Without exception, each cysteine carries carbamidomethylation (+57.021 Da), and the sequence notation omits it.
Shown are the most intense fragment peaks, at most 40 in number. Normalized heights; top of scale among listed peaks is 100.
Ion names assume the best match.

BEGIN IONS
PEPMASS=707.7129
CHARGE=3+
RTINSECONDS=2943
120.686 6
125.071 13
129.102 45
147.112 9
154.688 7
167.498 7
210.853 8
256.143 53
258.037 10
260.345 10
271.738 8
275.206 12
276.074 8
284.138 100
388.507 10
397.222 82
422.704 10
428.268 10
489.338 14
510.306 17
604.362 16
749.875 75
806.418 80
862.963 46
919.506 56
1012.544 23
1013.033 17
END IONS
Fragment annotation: 129.102 is y1-H2O | 147.112 is y1 | 256.143 is a2 | 275.206 is y2 | 284.138 is b2 | 397.222 is b3 | 489.338 is y4 | 510.306 is b4 | 604.362 is y5 | 749.875 is y14^2 | 806.418 is y15^2 | 862.963 is y16^2 | 919.506 is y17^2 | 1012.544 is y18^2
Potential peptides:
1) PWLLLGSQDAAHDLDTLKK	firm, 99%
Protein's organism: Homo sapiens
Precursor neutral mass: 2120.117 Da

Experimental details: Species: Homo sapiens. The proteins were cleaved with trypsin. Fragmentation | HCD.